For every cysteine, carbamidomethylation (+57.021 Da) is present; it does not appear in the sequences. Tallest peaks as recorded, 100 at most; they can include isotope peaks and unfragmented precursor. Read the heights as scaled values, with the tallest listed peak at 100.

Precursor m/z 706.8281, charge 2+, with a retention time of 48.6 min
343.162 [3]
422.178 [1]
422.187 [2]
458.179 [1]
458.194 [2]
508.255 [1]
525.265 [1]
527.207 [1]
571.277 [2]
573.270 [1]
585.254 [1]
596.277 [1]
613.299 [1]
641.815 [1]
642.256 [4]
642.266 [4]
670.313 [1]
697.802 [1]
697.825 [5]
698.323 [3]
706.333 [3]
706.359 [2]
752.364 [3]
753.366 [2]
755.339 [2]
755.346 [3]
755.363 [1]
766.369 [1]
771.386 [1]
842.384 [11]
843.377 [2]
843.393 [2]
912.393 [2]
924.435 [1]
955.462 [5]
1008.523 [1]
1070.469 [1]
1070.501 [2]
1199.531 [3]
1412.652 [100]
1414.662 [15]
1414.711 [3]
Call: (+27.99)-GKEDLSLGYSCR
Reliability: likely, 80%
Competing matches: GK(+27.99)EDLSLGYSCR - long shot, 5%
Protein match: Virion protein (A0A6M4B745) | Residues: 124-135 | Neutral mass: 1411.642 Da
Marked peaks (top candidate):
422.178 → y3
585.254 → y4
642.266 → y5
755.346 → y6
842.384 → y7
955.462 → y8
1070.501 → y9
1199.531 → y10
343.162 → b3
458.194 → b4
571.277 → b5
771.386 → b7
697.825 → precursor-H2O(2+)
1412.652 → precursor
698.323 → precursor-H2O(2+) 13C
843.393 → y7 13C

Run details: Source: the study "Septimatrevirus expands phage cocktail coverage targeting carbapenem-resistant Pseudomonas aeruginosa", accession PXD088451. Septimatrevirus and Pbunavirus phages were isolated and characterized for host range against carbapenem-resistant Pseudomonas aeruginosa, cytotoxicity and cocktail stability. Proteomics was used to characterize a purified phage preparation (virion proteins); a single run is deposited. For digestion, trypsin was used. Data acquired on timsTOF HT.